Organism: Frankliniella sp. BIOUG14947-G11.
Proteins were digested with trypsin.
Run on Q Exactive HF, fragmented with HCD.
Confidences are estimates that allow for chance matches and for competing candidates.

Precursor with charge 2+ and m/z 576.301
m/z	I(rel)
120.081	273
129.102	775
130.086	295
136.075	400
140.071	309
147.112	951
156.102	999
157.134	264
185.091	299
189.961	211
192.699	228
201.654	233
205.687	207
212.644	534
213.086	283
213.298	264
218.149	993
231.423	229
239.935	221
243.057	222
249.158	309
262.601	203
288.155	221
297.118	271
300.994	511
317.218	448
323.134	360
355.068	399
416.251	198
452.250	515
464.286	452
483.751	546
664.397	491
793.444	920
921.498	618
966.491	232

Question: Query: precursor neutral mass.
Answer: Computed: 1150.587 Da. Method: (m/z − 1.00728) × 2.

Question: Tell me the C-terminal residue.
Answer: K (lysine).

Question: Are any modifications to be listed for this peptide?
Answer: Yes. Present: lactylation on K5.

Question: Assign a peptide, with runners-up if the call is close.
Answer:
1. ETQEK(lac)FVAK, probability 0.90

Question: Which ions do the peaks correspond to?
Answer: 218.149: y2; 147.112: y1; 793.444: y6; 129.102: y1-H2O; 921.498: y7; 452.250: y7-H2O++; 664.397: y5; 464.286: y4; 317.218: y3; 130.086: y1-NH3; 213.086: b2-H2O; 120.081: imm. F

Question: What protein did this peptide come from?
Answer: Aldehyde dehydrogenase family 3 member B1 isoform X2 (LOC113213548, A0A6J1T9U0, Frankliniella occidentalis), residues 372 to 380.

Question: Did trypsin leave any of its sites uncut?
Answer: Missed sites: 0.

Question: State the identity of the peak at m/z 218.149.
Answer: The ion observed at m/z 218.149 is y2. It represents the last 2 residues (AK), charge 1+.

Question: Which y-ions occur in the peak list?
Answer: y1, y2, y3, y4, y5, y6 and y7.